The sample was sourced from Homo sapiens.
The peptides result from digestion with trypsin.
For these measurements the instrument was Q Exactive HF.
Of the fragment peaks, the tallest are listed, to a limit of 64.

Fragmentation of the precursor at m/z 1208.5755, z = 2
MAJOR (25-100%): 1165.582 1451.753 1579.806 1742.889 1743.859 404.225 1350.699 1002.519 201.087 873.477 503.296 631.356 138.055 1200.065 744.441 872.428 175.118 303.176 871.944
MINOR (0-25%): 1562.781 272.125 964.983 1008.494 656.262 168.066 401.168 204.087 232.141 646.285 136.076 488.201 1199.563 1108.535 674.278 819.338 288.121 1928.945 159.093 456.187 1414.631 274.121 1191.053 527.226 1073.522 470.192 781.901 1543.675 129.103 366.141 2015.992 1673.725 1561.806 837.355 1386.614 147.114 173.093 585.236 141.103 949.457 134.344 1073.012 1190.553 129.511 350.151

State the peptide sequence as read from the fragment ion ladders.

At charge 2+, a precursor m/z of 1208.5755 gives a neutral mass of 2415.136 Da.

y series, read from the C-terminus, beginning at water plus a proton (19.018):
y1 175.118: +156.100 = R
y2 232.141: +57.023 = G
y3 303.176: +71.035 = A
y4 404.225: +101.049 = T
y5 503.296: +99.071 = V
y6 631.356: +128.060 = Q
y7 744.441: +113.085 = L/I
y8 873.477: +129.036 = E
y9 1002.519: +129.042 = E
y10 1165.582: +163.063 = Y
y11 1350.699: +185.117 = K(+57.02)
y12 1451.753: +101.054 = T
y13 1579.806: +128.053 = Q
y14 1742.889: +163.083 = Y
y16 2015.992: +273.103 = a gap that may be C(+57.02) + L/I, or S + W (this step gives no order)
What is left from the last y ion to MH+: 400.15 = unidentified residues

b-ion series, N-terminus onward, starting at 1.007 (a proton):
b2 201.087: +200.080 = a gap that may be A + E (this step gives no order)
b3 272.125: +71.038 = A
b4 401.168: +129.043 = E
b5 488.201: +87.033 = S
b6 674.278: +186.077 = W
b7 837.355: +163.077 = Y
b? 1414.631: +577.276 = unidentified residues
b? 1543.675: +129.044 = E

So far the sequence reads <gap 200.080>AESWYQTK[Carbamidomethyl]YEELQVTAGR, with masses in place of the unread parts. L = Leu or Ile.

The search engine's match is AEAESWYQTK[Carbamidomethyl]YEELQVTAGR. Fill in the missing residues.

- AE: calculated 200.080, observed 200.080
Whole peptide: calculated 2415.134 Da, measured 2415.136.

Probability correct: 0.90
Fragment annotation: 136.076 imm(Y), 159.093 imm(W), 173.093 a2, 175.118 y1, 201.087 b2, 232.141 y2, 272.125 b3, 274.121 internal SW, 288.121 internal AES, 303.176 y3, 350.151 internal WY, 401.168 b4, 404.225 y4, 470.192 b5-H2O, 488.201 b5, 503.296 y5, 631.356 y6, 646.285 a6, 656.262 b6-H2O, 674.278 b6, 744.441 y7, 781.901 y13-NH3 2+, 819.338 b7-H2O, 837.355 b7, 871.944 y14 2+, 873.477 y8, 964.983 y15 2+, 1002.519 y9, 1008.494 y16 2+, 1073.012 y17 2+, 1073.522 y17 2+ M+1, 1108.535 y18 2+, 1165.582 y10, 1199.563 prec-H2O 2+, 1200.065 prec-NH3 2+, 1350.699 y11, 1414.631 b11, 1451.753 y12, 1543.675 b12, 1561.806 y13-H2O, 1562.781 y13-NH3, 1579.806 y13, 1742.889 y14, 1928.945 y15, 2015.992 y16